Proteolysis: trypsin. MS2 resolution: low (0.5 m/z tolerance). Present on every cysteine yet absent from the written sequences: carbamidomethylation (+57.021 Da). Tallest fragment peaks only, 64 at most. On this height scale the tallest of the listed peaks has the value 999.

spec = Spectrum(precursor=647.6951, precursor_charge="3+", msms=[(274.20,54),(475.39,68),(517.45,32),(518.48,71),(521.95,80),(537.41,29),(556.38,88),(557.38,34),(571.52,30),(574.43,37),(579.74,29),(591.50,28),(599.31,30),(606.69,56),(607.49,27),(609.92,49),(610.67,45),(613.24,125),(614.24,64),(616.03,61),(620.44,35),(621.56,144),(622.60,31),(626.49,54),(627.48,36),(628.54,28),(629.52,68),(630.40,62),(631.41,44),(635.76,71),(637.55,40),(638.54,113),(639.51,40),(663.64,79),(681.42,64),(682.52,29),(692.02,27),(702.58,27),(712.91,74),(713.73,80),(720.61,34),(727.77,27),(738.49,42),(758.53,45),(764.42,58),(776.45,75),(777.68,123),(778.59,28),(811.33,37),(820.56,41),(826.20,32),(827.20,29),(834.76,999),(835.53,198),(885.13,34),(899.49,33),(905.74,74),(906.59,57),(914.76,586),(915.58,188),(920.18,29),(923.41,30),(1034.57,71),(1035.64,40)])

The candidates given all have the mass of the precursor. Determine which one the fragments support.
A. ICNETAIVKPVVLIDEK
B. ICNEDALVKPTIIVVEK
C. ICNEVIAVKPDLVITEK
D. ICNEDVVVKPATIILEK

ICNEVIAVKPDLVITEK, candidate C. How many b and y ions match? 8 for A, 9 for B, 14 for C and 11 for D.

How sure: almost certain, 99%
Fragment ions: b2 = 274.20; y9++ = 521.95; y6 = 702.58; y14++ = 777.68; y15++ = 834.76; b8 = 899.49; y16++ = 914.76